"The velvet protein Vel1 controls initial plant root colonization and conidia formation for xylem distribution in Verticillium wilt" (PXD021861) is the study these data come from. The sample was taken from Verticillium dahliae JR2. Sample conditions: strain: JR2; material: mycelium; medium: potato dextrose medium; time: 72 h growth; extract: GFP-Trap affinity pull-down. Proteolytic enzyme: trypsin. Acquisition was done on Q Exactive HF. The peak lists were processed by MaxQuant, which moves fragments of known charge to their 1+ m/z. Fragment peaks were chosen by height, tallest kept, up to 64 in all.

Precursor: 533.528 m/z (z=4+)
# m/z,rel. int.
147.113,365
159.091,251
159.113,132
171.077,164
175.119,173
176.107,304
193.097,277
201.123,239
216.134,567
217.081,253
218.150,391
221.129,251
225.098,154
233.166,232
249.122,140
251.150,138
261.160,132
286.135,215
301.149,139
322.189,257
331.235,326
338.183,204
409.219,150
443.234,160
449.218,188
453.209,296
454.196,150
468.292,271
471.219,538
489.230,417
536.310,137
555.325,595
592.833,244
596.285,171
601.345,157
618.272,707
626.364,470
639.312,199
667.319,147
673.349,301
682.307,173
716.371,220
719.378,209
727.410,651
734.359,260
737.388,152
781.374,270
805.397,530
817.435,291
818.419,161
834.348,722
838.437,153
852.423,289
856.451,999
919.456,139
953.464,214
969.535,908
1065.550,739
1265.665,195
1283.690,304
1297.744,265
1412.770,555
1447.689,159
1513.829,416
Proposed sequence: KGDSTETDLSKIETASHIAK
Estimated probability: 99%
Runners-up: none found
Modified residues: none
Molecular formula: C89H151N25O35
Theoretical neutral mass: 2130.0804 Da
Explained intensity: 57%
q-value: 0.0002
Protein's organism: Verticillium dahliae
Precursor neutral mass: 2130.083 Da
Order not shown by the fragments: K1-D3, S4-T5, S10-K11
Fragment matches: 147.11 y1; 201.12 y2-NH3; 216.13 internal-SK; 217.08 internal-TD; 218.15 y2; 225.10 internal-SH; 251.15 internal-HI; 301.15 b3; 322.19 internal-HIA; 331.24 y3; 338.18 internal-SHI; 409.22 internal-ASHI; 468.29 y4; 471.22 b5-H2O; 489.23 b5; 555.33 y5; 592.83 y11++; 618.27 b6; 626.36 y6; 727.41 y7; 834.35 b8; 838.44 y8-H2O; 856.45 y8; 969.54 y9; 1297.74 y12; 1412.77 y13; 1513.83 y14